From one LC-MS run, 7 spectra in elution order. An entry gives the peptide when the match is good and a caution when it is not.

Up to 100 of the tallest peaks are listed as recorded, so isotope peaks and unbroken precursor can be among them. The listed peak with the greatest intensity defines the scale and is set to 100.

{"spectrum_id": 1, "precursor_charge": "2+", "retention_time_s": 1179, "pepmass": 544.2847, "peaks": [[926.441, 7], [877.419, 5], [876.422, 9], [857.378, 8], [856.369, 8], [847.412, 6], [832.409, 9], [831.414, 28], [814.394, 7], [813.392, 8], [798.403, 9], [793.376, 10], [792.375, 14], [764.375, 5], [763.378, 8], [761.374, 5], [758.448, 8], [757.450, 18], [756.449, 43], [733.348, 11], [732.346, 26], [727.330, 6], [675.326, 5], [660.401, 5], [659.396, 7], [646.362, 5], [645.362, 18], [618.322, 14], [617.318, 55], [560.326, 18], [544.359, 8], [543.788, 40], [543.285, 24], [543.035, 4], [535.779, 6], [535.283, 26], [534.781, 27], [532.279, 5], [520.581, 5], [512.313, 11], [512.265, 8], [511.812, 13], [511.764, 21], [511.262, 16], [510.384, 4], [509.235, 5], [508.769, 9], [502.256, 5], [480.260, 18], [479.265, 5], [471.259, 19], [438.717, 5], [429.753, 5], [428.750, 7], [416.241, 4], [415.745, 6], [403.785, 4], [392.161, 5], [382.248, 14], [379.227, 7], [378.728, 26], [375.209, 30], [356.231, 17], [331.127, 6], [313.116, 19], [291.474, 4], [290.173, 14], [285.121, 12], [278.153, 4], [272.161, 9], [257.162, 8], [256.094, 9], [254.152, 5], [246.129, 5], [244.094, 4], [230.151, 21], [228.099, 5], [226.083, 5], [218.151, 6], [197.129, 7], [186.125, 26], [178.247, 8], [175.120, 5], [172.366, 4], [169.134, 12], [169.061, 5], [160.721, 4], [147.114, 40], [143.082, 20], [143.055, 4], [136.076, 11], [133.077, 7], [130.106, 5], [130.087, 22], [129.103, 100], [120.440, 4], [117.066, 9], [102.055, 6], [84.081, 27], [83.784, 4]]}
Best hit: AGKVDPTEE[Methyl]K (very likely, 90%)
Chemical formula: C46H78N12O18
Calculated monoisotopic mass: 1086.5557 Da
Bonds covered: 7 of 9
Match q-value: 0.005
Assigned peaks:
mz,ion
147.114,y1
290.173,y2
617.318,y5
732.346,y6
831.414,y7
480.260,y8(2+)
508.769,y9(2+)
257.162,b3
356.231,b4
471.259,b5
798.403,b8
129.103,y1-H2O
130.087,y1-NH3
272.161,y2-H2O
502.256,y4-H2O
84.081,K-NH3 immonium
102.055,E immonium
130.106,y1-H2O+i
618.322,y5+i
733.348,y6+i

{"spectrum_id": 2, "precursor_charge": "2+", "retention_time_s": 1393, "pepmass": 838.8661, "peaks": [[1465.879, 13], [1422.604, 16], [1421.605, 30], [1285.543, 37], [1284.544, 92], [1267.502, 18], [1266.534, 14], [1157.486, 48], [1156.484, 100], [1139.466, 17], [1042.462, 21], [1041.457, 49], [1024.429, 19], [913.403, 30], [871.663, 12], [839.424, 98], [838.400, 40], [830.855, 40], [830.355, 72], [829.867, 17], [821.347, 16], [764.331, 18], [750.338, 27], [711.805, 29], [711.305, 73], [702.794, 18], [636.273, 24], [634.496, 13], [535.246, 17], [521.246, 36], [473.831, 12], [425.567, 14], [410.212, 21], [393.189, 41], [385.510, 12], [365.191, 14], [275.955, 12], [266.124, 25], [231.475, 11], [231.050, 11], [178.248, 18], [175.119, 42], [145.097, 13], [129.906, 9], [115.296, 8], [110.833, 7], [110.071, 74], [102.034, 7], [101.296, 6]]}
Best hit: [Formyl]-VQHQDQYTNASSDR (very likely, 90%)
Chemical formula: C67H101N23O28
Calculated monoisotopic mass: 1675.7186 Da
Bonds covered: 8 of 13
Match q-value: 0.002
Taxon: Prevotella intermedia
Assigned peaks:
mz,ion
175.119,y1
535.246,y5
750.338,y7
913.403,y8
1041.457,y9
1156.484,y10
1284.544,y11
1421.605,y12
711.305,y12(2+)
393.189,b3
521.246,b4
636.273,b5
764.331,b6
1024.429,y9-NH3
1139.466,y10-NH3
1266.534,y11-H2O
702.794,y12-NH3(2+)
365.191,a3
829.867,parent-H2O(2+)
830.355,parent-NH3(2+)
266.124,internal-QH
110.071,H immonium
711.805,y12(2+)+i
830.855,parent-NH3(2+)+i
1042.462,y9+i
1157.486,y10+i
1285.543,y11+i
1422.604,y12+i

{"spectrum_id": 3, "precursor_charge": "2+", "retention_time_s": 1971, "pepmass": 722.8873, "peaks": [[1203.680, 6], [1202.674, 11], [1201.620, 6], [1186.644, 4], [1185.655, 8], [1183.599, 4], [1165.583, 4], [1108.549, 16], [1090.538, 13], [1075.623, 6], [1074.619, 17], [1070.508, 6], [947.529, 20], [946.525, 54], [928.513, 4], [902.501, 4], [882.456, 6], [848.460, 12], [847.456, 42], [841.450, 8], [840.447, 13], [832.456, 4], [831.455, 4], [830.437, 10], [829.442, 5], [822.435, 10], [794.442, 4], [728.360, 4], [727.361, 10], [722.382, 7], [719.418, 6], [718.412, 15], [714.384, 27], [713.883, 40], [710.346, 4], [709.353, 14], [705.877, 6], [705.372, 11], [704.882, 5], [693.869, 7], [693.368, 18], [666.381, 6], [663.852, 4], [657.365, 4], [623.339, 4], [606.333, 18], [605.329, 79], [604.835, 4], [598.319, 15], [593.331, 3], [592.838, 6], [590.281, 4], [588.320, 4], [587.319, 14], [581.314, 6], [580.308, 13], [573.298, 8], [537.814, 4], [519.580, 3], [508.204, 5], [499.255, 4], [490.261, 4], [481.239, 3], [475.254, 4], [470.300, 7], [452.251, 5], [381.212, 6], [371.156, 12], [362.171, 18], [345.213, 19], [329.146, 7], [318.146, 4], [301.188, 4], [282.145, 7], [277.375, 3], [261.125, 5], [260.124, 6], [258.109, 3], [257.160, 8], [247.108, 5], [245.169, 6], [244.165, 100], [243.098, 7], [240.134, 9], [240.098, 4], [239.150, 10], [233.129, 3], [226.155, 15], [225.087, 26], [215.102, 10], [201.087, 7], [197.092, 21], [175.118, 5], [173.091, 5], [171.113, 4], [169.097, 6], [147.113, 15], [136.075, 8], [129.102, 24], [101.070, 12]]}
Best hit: [Acetyl]-AEQKVEIPYTPK (very likely, 85%)
Chemical formula: C66H105N15O21
Calculated monoisotopic mass: 1443.7609 Da
Bonds covered: 9 of 11
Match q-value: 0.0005
Assigned peaks:
mz,ion
147.113,y1
244.165,y2
345.213,y3
605.329,y5
718.412,y6
847.456,y7
946.525,y8
1074.619,y9
537.814,y9(2+)
1202.674,y10
243.098,b2
371.156,b3
499.255,b4
598.319,b5
727.361,b6
840.447,b7
1201.620,b10
129.102,y1-H2O
226.155,y2-H2O
490.261,y4-H2O
587.319,y5-H2O
829.442,y7-H2O
830.437,y7-NH3
928.513,y8-H2O
1185.655,y10-NH3
592.838,y10-H2O(2+)
593.331,y10-NH3(2+)
657.365,y11-H2O(2+)
225.087,b2-H2O
481.239,b4-H2O
580.308,b5-H2O
709.353,b6-H2O
822.435,b7-H2O
1183.599,b10-H2O
215.102,a2
713.883,parent-H2O(2+)
233.129,internal-PY-CO
240.098,internal-EQ-H2O
257.160,internal-QK
258.109,internal-EQ
261.125,internal-PY
362.171,internal-PYT
470.300,internal-KVEI
475.254,internal-IPYT
101.070,Q immonium
136.075,Y immonium
245.169,y2+i
581.314,b5-H2O+i
588.320,y5-H2O+i
606.333,y5+i
714.384,parent-H2O(2+)+i
719.418,y6+i
728.360,b6+i
841.450,b7+i
848.460,y7+i
947.529,y8+i
1075.623,y9+i
1203.680,y10+i

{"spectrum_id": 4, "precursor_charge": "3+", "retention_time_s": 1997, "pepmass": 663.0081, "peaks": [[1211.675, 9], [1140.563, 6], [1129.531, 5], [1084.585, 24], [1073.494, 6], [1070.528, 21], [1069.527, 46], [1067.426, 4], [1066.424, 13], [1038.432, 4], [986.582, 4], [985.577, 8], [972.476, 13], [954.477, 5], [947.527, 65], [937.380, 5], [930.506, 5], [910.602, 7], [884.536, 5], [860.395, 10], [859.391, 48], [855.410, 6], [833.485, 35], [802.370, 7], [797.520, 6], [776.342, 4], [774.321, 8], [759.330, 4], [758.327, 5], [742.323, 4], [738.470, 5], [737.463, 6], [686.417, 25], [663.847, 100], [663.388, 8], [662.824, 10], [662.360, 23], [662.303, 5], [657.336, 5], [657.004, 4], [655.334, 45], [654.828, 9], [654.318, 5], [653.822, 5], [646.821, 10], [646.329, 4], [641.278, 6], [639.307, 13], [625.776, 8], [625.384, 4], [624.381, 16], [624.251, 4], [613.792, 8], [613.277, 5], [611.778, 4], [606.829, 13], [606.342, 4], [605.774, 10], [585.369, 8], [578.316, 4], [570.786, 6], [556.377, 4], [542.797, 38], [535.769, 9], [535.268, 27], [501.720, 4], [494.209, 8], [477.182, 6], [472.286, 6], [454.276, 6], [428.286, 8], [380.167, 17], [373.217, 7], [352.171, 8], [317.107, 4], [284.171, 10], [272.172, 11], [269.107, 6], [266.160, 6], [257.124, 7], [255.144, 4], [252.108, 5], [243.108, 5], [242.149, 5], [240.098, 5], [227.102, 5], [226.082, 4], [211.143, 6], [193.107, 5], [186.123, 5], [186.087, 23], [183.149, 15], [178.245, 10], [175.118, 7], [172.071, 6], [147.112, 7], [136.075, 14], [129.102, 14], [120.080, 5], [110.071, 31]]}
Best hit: HMSEKYPETFIGIAVHK (very likely, 85%)
Chemical formula: C91H139N23O25S
Calculated monoisotopic mass: 1986.0033 Da
Bonds covered: 10 of 16
Assigned peaks:
mz,ion
147.112,y1
284.171,y2
454.276,y4
624.381,y6
737.463,y7
884.536,y8
985.577,y9
1211.675,y11
606.342,y11(2+)
269.107,b2
613.277,b5
776.342,b6
501.720,b8(2+)
625.776,b10(2+)
129.102,y1-H2O
266.160,y2-H2O
758.327,b6-H2O
657.004,parent-H2O(3+)
110.071,H immonium
120.080,F immonium
136.075,Y immonium
625.384,y6+i
657.336,parent-H2O(3+)+i
738.470,y7+i
759.330,b6-H2O+i
986.582,y9+i

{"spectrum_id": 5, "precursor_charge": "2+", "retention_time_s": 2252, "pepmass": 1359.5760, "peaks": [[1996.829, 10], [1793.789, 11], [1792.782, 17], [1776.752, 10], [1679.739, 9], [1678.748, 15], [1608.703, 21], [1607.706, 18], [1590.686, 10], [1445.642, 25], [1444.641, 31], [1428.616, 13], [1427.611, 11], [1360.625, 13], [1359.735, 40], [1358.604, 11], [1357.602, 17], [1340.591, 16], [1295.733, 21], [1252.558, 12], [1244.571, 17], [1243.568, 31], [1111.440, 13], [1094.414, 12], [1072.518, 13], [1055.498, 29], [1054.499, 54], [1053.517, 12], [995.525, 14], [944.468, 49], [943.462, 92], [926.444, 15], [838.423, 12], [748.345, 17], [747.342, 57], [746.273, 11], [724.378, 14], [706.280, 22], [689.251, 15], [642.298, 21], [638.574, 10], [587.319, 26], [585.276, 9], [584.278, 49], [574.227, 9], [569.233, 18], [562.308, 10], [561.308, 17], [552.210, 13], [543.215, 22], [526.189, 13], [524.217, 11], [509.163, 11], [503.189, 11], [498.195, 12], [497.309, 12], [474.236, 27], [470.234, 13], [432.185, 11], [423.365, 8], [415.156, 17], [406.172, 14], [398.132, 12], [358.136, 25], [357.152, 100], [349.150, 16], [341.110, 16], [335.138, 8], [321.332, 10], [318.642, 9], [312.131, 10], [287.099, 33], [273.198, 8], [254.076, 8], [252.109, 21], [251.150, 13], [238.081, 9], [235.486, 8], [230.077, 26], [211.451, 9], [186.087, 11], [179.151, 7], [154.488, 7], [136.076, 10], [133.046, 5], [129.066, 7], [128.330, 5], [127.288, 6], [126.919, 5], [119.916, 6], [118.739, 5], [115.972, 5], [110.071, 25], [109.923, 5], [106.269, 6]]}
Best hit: NDGAGQYGYNAYSNGDQPVYNIHNS (near certain, 99%)
Chemical formula: C116H160N34O43
Calculated monoisotopic mass: 2717.1378 Da
Bonds covered: 17 of 24
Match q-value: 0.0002
Specificity: one end was not made by the enzyme
Assigned peaks:
mz,ion
357.152,y3
470.234,y4
584.278,y5
747.342,y6
943.462,y8
1243.568,y11
1357.602,y12
1444.641,y13
1607.706,y14
1678.748,y15
1792.782,y16
230.077,b2
287.099,b3
358.136,b4
415.156,b5
543.215,b6
706.280,b7
1111.440,b11
926.444,y8-NH3
1053.517,y9-H2O
1054.499,y9-NH3
1340.591,y12-NH3
1427.611,y13-NH3
1590.686,y14-NH3
341.110,b4-NH3
398.132,b5-NH3
526.189,b6-NH3
689.251,b7-NH3
746.273,b8-NH3
1094.414,b11-NH3
129.066,internal-GA
186.087,internal-GQ
251.150,internal-IH
252.109,internal-HN
349.150,internal-GQY
406.172,internal-GQYG
474.236,internal-PVYN
498.195,internal-YGYN
587.319,internal-PVYNI
724.378,internal-PVYNIH
110.071,H immonium
136.076,Y immonium
585.276,y5+i
748.345,y6+i
944.468,y8+i
1055.498,y9-NH3+i
1244.571,y11+i
1358.604,y12+i
1428.616,y13-NH3+i
1445.642,y13+i
1608.703,y14+i
1679.739,y15+i
1793.789,y16+i

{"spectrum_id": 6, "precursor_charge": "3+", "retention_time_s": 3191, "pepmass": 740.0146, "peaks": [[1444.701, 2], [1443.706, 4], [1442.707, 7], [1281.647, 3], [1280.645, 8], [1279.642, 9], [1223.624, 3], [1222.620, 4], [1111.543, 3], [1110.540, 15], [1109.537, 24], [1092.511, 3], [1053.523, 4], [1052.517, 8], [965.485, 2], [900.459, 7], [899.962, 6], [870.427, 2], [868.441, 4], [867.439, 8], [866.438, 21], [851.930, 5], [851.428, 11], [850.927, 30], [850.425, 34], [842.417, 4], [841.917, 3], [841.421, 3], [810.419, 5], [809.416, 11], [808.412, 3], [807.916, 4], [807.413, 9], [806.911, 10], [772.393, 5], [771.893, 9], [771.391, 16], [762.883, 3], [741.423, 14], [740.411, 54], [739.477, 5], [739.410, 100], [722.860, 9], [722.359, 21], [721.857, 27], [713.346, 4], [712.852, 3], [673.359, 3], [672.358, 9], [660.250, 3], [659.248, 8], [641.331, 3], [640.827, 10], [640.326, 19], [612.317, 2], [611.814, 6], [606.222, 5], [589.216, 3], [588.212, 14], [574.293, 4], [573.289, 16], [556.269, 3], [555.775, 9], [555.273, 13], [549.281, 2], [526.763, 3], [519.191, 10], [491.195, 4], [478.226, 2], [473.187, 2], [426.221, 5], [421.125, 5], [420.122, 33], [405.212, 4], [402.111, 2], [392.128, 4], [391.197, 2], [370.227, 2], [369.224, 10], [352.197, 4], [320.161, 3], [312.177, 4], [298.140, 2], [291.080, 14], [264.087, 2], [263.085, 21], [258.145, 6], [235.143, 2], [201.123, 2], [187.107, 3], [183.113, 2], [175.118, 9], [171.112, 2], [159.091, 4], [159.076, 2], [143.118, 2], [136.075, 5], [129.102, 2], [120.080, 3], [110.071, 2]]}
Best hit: C[Pyro-carbamidomethyl]FEVSAVYGLGWGHVFNHR (likely, 75%)
Assigned peaks:
mz,ion
175.118,y1
312.177,y2
426.221,y3
573.289,y4
672.358,y5
809.416,y6
405.212,y6(2+)
866.438,y7
1052.517,y8
526.763,y8(2+)
1109.537,y9
555.273,y9(2+)
1222.620,y10
611.814,y10(2+)
1279.642,y11
640.326,y11(2+)
1442.707,y12
721.857,y12(2+)
771.391,y13(2+)
806.911,y14(2+)
850.425,y15(2+)
899.962,y16(2+)
291.080,b2
420.122,b3
519.191,b4
606.222,b5
1092.511,y9-NH3
713.346,y12-NH3(2+)
762.883,y13-NH3(2+)
841.421,y15-H2O(2+)
841.917,y15-NH3(2+)
402.111,b3-H2O
588.212,b5-H2O
659.248,b6-H2O
263.085,a2
392.128,a3
491.195,a4
143.118,internal-AV-CO
159.076,internal-SA
171.112,internal-AV
187.107,internal-VS
258.145,internal-VSA
320.161,internal-VYG
391.197,internal-AVYG
110.071,H immonium
120.080,F immonium
136.075,Y immonium
159.091,W immonium
264.087,a2+i
421.125,b3+i
555.775,y9(2+)+i
574.293,y4+i
589.216,b5-H2O+i
612.317,y10(2+)+i
640.827,y11(2+)+i
641.331,y11(2+)+2i
660.250,b6-H2O+i
673.359,y5+i
722.359,y12(2+)+i
722.860,y12(2+)+2i
771.893,y13(2+)+i
772.393,y13(2+)+2i
807.413,y14(2+)+i
807.916,y14(2+)+2i
808.412,y14(2+)+3i
810.419,y6+i
842.417,y15-NH3(2+)+i
850.927,y15(2+)+i
851.428,y15(2+)+2i
851.930,y15(2+)+3i
867.439,y7+i
868.441,y7+2i
900.459,y16(2+)+i
1053.523,y8+i
1110.540,y9+i
1111.543,y9+2i
1223.624,y10+i
1280.645,y11+i
1281.647,y11+2i
1443.706,y12+i
1444.701,y12+2i

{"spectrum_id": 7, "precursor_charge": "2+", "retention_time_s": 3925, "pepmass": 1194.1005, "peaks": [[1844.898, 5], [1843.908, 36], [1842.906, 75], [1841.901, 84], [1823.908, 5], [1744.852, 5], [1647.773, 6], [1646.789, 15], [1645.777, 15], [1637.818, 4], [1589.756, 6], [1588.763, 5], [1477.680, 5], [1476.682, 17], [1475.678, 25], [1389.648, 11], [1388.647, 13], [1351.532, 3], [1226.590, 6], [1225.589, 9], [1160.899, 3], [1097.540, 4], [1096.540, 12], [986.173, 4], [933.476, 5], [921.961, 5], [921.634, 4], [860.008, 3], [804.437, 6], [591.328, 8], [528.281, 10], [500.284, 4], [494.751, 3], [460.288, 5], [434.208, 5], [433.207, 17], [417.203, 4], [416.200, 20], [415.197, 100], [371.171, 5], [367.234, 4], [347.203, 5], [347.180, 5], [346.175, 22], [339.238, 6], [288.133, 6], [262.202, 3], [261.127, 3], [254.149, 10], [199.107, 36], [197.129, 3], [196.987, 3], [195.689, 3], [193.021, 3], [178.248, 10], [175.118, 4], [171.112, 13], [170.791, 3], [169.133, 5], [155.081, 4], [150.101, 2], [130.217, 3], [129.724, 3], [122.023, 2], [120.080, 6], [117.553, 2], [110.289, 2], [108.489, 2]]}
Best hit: [Delta:H(2)C(2)]-TAFSIPVGISYEYENVMLTAR (very likely, 85%)
Calculated monoisotopic mass: 2386.1879 Da
Bonds covered: 17 of 20
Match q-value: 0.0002
Taxon: Prevotella intermedia
Assigned peaks:
mz,ion
175.118,y1
347.203,y3
460.288,y4
591.328,y5
804.437,y7
933.476,y8
1096.540,y9
1225.589,y10
1388.647,y11
1475.678,y12
1588.763,y13
1645.777,y14
1744.852,y15
1841.901,y16
199.107,b2
346.175,b3
433.207,b4
1823.908,y16-H2O
415.197,b4-H2O
528.281,b5-H2O
171.112,a2
169.133,internal-PV-CO
197.129,internal-PV
254.149,internal-PVG
367.234,internal-IPVG
120.080,F immonium
347.180,b3+i
416.200,b4-H2O+i
417.203,b4-H2O+2i
434.208,b4+i
1097.540,y9+i
1226.590,y10+i
1389.648,y11+i
1476.682,y12+i
1477.680,y12+2i
1589.756,y13+i
1646.789,y14+i
1842.906,y16+i
1843.908,y16+2i
1844.898,y16+3i

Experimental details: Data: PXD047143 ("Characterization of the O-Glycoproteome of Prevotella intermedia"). The origin of the sample is Prevotella intermedia ATCC 25611 = DSM 20706. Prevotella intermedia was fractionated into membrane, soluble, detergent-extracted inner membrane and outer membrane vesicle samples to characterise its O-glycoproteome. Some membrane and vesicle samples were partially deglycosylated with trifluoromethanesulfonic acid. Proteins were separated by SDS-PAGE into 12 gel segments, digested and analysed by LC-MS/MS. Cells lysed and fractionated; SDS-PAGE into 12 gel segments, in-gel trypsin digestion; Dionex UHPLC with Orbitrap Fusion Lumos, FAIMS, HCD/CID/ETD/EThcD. Experimental condition: strain: ATCC 25611. For digestion, trypsin was used. Which instrument? Orbitrap Fusion Lumos.